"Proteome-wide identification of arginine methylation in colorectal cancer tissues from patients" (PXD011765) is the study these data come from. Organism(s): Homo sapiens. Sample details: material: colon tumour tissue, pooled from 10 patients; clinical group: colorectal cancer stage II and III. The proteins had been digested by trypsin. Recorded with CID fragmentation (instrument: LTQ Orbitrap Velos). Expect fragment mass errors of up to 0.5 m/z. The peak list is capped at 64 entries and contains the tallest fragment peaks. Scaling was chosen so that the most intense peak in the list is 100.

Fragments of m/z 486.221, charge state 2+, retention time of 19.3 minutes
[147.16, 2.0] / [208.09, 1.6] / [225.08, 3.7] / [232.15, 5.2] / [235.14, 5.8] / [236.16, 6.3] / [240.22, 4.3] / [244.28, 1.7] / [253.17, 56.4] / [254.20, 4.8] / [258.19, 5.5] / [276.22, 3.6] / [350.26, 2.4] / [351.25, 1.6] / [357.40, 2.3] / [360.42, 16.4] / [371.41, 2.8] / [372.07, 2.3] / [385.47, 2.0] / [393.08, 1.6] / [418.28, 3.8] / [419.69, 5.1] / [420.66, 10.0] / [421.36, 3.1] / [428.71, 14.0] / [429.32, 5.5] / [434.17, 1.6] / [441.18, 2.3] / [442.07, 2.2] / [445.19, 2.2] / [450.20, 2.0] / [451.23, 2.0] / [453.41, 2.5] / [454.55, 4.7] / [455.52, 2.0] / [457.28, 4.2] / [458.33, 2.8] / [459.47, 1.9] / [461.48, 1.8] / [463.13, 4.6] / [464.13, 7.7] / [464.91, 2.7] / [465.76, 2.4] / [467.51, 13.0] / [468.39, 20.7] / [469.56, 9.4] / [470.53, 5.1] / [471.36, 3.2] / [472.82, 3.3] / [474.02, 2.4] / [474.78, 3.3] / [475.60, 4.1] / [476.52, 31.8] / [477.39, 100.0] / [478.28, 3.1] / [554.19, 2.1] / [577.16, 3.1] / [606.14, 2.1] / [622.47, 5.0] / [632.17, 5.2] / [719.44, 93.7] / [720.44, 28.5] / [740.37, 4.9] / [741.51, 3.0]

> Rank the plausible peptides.
DHPGFGEGR - 95%

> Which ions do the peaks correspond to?
225.08 a2, 232.15 y2, 235.14 b2-H2O, 253.17 b2, 350.26 b3, 360.42 y7^2, 418.28 y4, 428.71 y8^2, 477.39 parent-H2O^2, 719.44 y7, 720.44 y7 isotope, 740.37 b7, 741.51 b7 isotope

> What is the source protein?
B-cell lymphoma/leukemia 11B (BCL11B, Q9C0K0), residues 301 to 309.

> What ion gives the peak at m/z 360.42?
At m/z 360.42: y7^2, corresponding to the last 7 residues (PGFGEGR), charge 2+.